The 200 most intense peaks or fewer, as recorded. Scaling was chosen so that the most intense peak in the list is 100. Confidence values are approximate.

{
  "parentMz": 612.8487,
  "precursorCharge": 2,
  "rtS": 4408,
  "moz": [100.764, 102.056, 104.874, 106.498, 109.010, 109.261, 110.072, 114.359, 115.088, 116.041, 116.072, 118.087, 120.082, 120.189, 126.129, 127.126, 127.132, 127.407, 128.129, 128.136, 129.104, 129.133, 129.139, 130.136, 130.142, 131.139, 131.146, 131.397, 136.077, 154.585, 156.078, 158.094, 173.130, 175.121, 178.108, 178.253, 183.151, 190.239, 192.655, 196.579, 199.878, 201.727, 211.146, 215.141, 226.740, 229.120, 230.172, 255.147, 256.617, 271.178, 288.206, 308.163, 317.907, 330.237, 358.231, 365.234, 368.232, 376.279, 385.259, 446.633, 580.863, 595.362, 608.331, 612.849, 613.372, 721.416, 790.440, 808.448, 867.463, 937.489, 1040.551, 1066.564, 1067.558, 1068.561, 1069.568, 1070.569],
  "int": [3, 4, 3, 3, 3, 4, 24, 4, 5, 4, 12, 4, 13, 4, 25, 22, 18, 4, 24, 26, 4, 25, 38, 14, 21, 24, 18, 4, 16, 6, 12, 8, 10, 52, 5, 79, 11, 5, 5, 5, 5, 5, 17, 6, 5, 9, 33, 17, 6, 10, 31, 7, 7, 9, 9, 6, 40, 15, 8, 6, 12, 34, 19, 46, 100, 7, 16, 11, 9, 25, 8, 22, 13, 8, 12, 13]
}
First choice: (+229.16)-QYSLSEIR
Match confidence: 98%
Alternative assignments: none close
Mods: a TMT 6/10/11-plex tag on the N-terminus
Mass error: +9.4 ppm
Cleavages seen: 6 of 7
Protein: Cell division protein (Dhaf_2994, B8FYU4)
Residues: 544-551
Protein's organism: Desulfitobacterium hafniense
Residues the ladder does not order: Y2-S3
Ions assigned: 175.121 y1 +R, 288.206 y2 +I, 867.463 y7, 358.231 b1 +(+229.16)-Q, 608.331 b3 +YS, 721.416 b4 +L, 808.448 b5 +S, 937.489 b6 +E, 158.094 y1-NH3, 271.178 y2-NH3, 790.440 b5-H2O, 330.237 a1, 612.849 precursor++, 102.056 imm E, 136.077 imm Y, 230.172 tag ion, 126.129 tag reporter, 127.126 tag reporter, 127.132 tag reporter, 128.129 tag reporter, 128.136 tag reporter, 129.133 tag reporter, 129.139 tag reporter, 130.136 tag reporter, 130.142 tag reporter, 131.139 tag reporter, 131.146 tag reporter

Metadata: The sample originates from Desulfitobacterium hafniense DCB-2. Sample details: strain: DCB-2; material: cells; extract: OFF-Gel peptide fraction; fraction: 08. Protease for the digest: trypsin. Acquisition details: instrument Orbitrap Fusion Lumos, fragmentation HCD.